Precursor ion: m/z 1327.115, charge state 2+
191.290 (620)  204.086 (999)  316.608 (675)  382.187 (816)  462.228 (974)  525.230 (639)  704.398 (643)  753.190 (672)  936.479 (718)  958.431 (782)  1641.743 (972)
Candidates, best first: {"EVANEGDALIAGGMC(cam)QTPTYLSGGNK": 0.60}
Observed mass: 2652.215 Da
Fragment annotation:
462.228  y5
936.479  y9
1641.743  y16
525.230  b5-18

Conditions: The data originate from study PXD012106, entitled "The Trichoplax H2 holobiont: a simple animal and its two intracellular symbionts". Sample species: Trichoplax sp. H2. Conditions of this sample: material: whole animals. Digestion: trypsin. Fragmentation was carried out by HCD, with Q Exactive as the instrument.